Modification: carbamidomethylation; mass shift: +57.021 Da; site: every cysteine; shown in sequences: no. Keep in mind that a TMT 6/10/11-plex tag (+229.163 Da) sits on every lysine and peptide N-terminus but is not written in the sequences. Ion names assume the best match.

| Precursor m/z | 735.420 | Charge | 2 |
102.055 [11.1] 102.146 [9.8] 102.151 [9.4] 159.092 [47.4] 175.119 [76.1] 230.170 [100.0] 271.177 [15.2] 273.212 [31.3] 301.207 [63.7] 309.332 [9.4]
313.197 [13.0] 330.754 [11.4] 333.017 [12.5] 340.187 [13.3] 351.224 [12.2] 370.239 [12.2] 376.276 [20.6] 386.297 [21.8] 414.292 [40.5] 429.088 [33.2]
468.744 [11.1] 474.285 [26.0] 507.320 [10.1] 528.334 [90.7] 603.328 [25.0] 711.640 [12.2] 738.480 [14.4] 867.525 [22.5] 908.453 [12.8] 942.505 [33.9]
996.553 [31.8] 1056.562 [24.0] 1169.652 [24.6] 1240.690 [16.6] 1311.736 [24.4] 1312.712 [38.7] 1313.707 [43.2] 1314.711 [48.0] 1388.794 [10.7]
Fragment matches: {"y1": 175.119, "y3": 474.285, "y4": 603.328, "y7": 942.505, "y8": 1056.562, "y9": 1169.652, "b1": 301.207, "b2": 414.292, "b3": 528.334, "b5": 738.480, "b6": 867.525, "b7": 996.553, "y2-NH3": 271.177, "a1": 273.212, "a2": 386.297, "internal PLE": 340.187, "imm. E": 102.055, "imm. W": 159.092, "cleaved tag": 230.170}
Sequences that fit:
1. ALNPLEEWLR (confident)
Modifications: only the fixed ones
Elemental formula: C65[13C]4H109N16[15N]O18
Calculated mass: 1468.8241 Da
Cleavages seen: 7 of 9

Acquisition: Source organism: Rattus norvegicus. Conditions of this sample: strain: INS-1E; material: cell lysate; medium: Krebs-Ringer bicarbonate HEPES buffer; multiplexed conditions: high glucose 16.7 mM and low glucose 2.5 mM at 5, 30 and 60 min. Proteins were cut into peptides with trypsin. Measured on LTQ Orbitrap Elite.